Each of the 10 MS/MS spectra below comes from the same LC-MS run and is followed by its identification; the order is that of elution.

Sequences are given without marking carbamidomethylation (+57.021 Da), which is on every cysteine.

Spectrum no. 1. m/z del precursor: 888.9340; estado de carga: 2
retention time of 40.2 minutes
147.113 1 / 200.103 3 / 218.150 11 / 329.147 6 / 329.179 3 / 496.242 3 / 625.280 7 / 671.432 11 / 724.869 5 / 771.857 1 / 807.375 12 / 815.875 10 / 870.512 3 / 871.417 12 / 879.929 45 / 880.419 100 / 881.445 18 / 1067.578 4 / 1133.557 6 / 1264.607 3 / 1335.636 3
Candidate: QAEIAMHDKKYDEAK - 99%
Monoisotopic mass: 1775.8512 Da
Bond coverage: 8 of 14
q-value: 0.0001
Source protein: DUF4398 domain-containing protein (PP_1503, Q88MR6)
Species: Pseudomonas putida
Fragment ions:
147.11,y1
218.15,y2
625.28,y5
1133.56,y9
1264.61,y10
1335.64,y11
724.87,y12^2+
200.10,b2
329.15,b3
815.88,b14^2+
329.18,y3-H2O
496.24,b5-NH3
771.86,b13-NH3^2+
807.38,b14-NH3^2+
879.93,precursor-H2O^2+
880.42,precursor-NH3^2+

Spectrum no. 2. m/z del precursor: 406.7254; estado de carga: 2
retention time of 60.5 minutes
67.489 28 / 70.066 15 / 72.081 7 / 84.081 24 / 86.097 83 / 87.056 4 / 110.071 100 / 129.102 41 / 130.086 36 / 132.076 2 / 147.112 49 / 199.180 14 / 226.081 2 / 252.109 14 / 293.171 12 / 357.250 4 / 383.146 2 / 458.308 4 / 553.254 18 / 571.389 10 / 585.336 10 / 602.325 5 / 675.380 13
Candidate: HNMLGIK - 98%
Monoisotopic mass: 811.4374 Da
Bond coverage: 5 of 6
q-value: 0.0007
Source protein: GTPase Era (era, Q88MY4)
Species: Pseudomonas putida
Fragment ions:
147.11,y1
675.38,y6
252.11,b2
383.15,b3
553.25,b5
129.10,y1-H2O
130.09,y1-NH3
84.08,immonium K-NH3
86.10,immonium L/I
87.06,immonium N
110.07,immonium H

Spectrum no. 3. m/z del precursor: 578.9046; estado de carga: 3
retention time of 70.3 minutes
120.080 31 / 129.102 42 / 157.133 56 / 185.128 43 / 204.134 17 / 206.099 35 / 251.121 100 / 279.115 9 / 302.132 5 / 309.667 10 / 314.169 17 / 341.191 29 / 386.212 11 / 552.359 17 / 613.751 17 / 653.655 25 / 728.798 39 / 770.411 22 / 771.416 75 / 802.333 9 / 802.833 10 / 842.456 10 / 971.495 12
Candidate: MFTEAMNHEGMDHGK - 90%
Monoisotopic mass: 1733.6960 Da
Bond coverage: 5 of 14
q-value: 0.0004
Source protein: Copper-binding protein, plastocyanin/azurin family (PP_2159, Q88KY0)
Species: Pseudomonas putida
Fragment ions:
204.13,y2
341.19,y3
613.75,y11^2+
728.80,y13^2+
802.33,y14^2+
279.12,b2
129.10,y1-H2O
251.12,a2
302.13,TEA internal
120.08,immonium F
802.83,y14^2+ isotope

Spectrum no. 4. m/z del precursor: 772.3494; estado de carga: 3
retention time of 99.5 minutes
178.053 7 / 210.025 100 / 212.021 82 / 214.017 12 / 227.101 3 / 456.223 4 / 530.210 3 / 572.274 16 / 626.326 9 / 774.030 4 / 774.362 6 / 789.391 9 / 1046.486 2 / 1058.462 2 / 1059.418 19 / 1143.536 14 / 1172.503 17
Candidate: AGADSCRPEDLPEQYGLHDGK - 90%
Monoisotopic mass: 2314.0284 Da
Bond coverage: 7 of 20
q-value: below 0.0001
Source protein: DNA gyrase subunit A (gyrA, Q88M08)
Species: Pseudomonas putida
Fragment ions:
456.22,y4
626.33,y6
789.39,y7
1046.49,y9
1143.54,y10
572.27,y10^2+
1058.46,y18^2+
1059.42,b10
530.21,b10^2+
1172.50,b11

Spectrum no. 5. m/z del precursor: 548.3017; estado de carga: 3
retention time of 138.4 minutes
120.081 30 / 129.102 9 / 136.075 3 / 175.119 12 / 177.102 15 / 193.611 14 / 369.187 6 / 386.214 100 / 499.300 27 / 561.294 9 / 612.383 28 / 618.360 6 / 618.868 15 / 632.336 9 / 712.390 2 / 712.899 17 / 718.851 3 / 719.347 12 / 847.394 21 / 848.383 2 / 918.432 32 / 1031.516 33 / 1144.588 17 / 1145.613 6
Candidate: VRPESYDALLIPGGR - 90%
Monoisotopic mass: 1641.8839 Da
Bond coverage: 6 of 14
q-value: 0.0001
Source protein: ThiJ/PfpI family protein (PP_0893, Q88PF7)
Species: Pseudomonas putida
Fragment ions:
175.12,y1
386.21,y4
193.61,y4^2+
499.30,y5
612.38,y6
847.39,b7
918.43,b8
1031.52,b9
369.19,y4-NH3
120.08,b2-NH3^2+
136.08,immonium Y

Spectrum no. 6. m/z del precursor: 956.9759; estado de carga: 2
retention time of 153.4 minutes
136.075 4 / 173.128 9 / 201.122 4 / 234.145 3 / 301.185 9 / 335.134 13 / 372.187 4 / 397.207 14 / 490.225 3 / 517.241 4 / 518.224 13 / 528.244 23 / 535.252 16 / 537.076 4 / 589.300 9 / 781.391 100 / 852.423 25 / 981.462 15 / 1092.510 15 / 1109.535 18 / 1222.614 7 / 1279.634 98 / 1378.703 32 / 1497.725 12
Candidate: SLGNYVGIQEAPGVMYSK - 99%
Monoisotopic mass: 1911.9400 Da
Bond coverage: 12 of 17
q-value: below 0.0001
Source protein: Tyrosine--tRNA ligase (tyrS, Q88QQ2)
Species: Pseudomonas putida
Fragment ions:
234.15,y2
397.21,y3
528.24,y4
781.39,y7
852.42,y8
981.46,y9
1109.54,y10
1222.61,y11
1279.63,y12
1378.70,y13
201.12,b2
372.19,b4
535.25,b5
1092.51,y10-NH3
517.24,b5-H2O
518.22,b5-NH3
173.13,a2
335.13,GNY internal
136.08,immonium Y

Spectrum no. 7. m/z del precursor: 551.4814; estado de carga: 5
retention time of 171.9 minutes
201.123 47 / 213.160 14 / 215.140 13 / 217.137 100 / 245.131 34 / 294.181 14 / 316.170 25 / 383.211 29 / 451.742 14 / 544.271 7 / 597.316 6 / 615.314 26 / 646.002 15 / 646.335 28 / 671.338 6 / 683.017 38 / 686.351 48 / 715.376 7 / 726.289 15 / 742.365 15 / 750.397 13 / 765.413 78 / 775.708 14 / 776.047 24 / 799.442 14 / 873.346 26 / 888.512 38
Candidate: MLALTCQALDHAGIQLDHPAWHVR - 90%
Monoisotopic mass: 2752.3690 Da
Bond coverage: 8 of 23
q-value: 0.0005
Source protein: Fis family transcriptional regulator (PP_3510, Q88H55)
Species: Pseudomonas putida
Fragment ions:
597.32,y4
765.41,y6
383.21,y6^2+
451.74,y7^2+
750.40,y13^2+
646.00,y17^3+
775.71,y20^3+
245.13,b2
316.17,b3
217.14,a2
215.14,LT internal
646.34,y17^3+ isotope
776.05,y20^3+ isotope

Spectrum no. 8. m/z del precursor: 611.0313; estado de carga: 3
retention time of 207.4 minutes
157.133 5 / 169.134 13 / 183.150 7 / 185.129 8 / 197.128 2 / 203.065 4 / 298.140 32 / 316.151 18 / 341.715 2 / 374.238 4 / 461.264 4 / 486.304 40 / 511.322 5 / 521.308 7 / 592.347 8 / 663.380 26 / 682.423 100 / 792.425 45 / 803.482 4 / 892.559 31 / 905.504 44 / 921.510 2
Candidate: LALNVLNNSPLPVPTLR - 90%
Monoisotopic mass: 1830.0727 Da
Bond coverage: 5 of 16
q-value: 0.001
Source protein: NADH-quinone oxidoreductase subunit G (nuoG, Q88FH2)
Species: Pseudomonas putida
Fragment ions:
486.30,y4
682.42,y6
341.72,y6^2+
892.56,y8
185.13,b2
511.32,b5
921.51,b9-H2O
157.13,a2
169.13,PV-CO internal
197.13,PV internal

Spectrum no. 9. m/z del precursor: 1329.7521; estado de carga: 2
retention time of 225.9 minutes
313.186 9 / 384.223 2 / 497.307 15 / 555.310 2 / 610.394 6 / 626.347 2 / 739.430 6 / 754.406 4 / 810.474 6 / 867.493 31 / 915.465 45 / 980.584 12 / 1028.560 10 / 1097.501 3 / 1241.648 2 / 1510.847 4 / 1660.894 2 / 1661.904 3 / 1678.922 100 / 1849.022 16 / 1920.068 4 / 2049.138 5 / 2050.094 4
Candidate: IAQLAIEAGIPAGVLNVLPGYGHTVGK - 90%
Monoisotopic mass: 2657.4905 Da
Bond coverage: 11 of 26
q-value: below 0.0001
Source protein: 4-guanidinobutyraldehyde dehydrogenase (kauB, Q88CA3)
Species: Pseudomonas putida
Fragment ions:
915.47,y9
1028.56,y10
1241.65,y12
1510.85,y15
1678.92,y17
1849.02,y19
1920.07,y20
2049.14,y21
313.19,b3
497.31,b5
610.39,b6
739.43,b7
810.47,b8
867.49,b9
980.58,b10
1660.89,y17-H2O
1661.90,y17-NH3
384.22,AQLA internal

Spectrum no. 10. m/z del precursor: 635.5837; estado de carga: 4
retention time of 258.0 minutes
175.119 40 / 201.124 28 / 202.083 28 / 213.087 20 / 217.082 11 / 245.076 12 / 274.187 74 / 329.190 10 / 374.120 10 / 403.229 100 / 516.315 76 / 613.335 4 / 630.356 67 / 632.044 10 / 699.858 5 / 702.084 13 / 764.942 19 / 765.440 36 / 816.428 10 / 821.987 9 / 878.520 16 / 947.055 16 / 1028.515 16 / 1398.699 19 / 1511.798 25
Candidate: VTDEELAELIREIPDWNIEVR - 90%
Monoisotopic mass: 2538.2966 Da
Bond coverage: 9 of 20
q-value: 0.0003
Source protein: Pterin-4-alpha-carbinolamine dehydratase (phhB, Q88EH2)
Species: Pseudomonas putida
Fragment ions:
175.12,y1
274.19,y2
403.23,y3
516.32,y4
630.36,y5
816.43,y6
1028.52,y8
201.12,b2
1398.70,b12
699.86,b12^2+
1511.80,b13
613.34,y5-NH3
213.09,PD internal
217.08,TD internal
245.08,DE internal
374.12,DEE internal

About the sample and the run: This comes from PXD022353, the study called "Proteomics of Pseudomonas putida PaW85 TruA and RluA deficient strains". The origin of the sample is Pseudomonas putida KT2440. Enzyme: trypsin. Note that the instrument was LTQ Orbitrap XL.